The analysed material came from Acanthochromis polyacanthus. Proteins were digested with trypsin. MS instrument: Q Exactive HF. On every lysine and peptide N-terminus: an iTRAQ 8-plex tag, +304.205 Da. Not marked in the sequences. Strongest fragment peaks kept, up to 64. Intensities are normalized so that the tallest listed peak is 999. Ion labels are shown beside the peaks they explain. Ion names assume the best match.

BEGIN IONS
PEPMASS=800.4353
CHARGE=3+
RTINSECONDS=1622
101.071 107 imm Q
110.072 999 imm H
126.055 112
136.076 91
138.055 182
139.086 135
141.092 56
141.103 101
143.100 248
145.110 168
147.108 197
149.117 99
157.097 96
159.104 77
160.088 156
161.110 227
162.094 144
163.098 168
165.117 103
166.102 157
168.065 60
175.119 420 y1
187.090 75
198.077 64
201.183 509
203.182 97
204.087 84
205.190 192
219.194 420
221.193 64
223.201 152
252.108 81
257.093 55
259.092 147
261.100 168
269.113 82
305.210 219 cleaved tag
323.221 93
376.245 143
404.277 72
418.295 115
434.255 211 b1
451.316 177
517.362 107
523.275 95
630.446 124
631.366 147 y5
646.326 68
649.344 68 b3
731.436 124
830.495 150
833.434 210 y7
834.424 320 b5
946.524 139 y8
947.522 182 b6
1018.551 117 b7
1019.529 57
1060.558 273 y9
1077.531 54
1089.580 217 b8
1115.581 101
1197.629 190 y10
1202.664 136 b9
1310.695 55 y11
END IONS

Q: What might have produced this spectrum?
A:
1) ESQGQIAALHNLSDTELIR (99%)

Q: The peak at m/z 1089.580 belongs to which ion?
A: Peak at m/z 1089.580, assigned b8: the first 8 residues (ESQGQIAA), charge 1+.

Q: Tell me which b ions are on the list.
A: b1, b3, b5, b6, b7, b8 and b9.